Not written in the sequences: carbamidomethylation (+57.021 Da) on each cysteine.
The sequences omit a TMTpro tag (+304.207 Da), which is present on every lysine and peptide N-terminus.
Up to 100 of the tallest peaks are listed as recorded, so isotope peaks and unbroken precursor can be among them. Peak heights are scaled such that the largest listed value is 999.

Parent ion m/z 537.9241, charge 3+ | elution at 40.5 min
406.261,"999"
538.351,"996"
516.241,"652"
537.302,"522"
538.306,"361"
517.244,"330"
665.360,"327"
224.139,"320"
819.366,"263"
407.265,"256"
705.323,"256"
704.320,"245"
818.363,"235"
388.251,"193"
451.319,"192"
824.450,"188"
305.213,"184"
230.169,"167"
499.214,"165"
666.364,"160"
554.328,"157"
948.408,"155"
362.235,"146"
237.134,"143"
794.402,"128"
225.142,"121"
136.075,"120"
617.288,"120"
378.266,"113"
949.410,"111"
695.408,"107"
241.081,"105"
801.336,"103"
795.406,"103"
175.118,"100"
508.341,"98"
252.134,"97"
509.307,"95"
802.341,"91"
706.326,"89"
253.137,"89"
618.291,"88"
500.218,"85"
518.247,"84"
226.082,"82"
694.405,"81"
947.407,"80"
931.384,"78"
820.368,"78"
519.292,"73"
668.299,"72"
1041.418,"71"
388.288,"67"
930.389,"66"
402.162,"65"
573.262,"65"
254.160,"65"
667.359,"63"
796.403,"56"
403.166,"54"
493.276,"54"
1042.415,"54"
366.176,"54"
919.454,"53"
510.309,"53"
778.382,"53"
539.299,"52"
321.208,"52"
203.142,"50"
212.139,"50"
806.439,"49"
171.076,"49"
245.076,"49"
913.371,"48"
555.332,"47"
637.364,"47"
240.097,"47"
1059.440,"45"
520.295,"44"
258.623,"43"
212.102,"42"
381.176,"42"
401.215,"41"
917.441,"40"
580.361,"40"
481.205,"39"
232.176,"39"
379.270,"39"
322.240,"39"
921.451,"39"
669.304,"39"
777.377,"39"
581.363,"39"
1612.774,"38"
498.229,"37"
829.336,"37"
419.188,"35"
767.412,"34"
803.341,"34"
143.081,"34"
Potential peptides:
* TMQENSTPRED, very high, 99%
PTMs: only the fixed ones
Calculated monoisotopic mass: 1610.7531 Da
Intensity explained: 42%
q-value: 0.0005
Protein: Complement C1s subcomponent (C1S, P09871)
Location: 678-688
Protein's organism: Homo sapiens
Observed mass: 1610.750 Da
Marked peaks: 419.188: y3+, 516.241: y4+, 258.623: y4++, 617.288: y5+, 704.320: y6+, 818.363: y7+, 947.407: y8+, 406.261: b1+, 665.360: b3+, 794.402: b4+, 245.076: y2-H2O+, 402.162: y3-NH3+, 498.229: y4-H2O+, 499.214: y4-NH3+, 801.336: y7-NH3+, 519.292: b2-H2O+, 777.377: b4-NH3+, 378.266: a1+, 509.307: a2+, 637.364: a3+, 254.160: int(PR), 305.213: cleaved tag, 379.270: a1+ 13C, 407.265: b1+ 13C, 500.218: y4-NH3+ 13C, 510.309: a2+ 13C, 517.244: y4+ 13C, 518.247: y4+ 13C2, 520.295: b2-H2O+ 13C, 618.291: y5+ 13C, 666.364: b3+ 13C, 795.406: b4+ 13C, 796.403: b4+ 13C2, 802.341: y7-NH3+ 13C, 803.341: y7-NH3+ 13C2

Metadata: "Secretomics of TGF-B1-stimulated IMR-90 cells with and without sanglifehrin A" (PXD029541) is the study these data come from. Biological source: Homo sapiens. Conditions of this sample: strain: IMR-90; material: lung fibroblast culture supernatant (secretome); method: TMT multiplexed, Orbitrap Fusion Lumos; extract: tryptic peptides. Digestion protease: trypsin.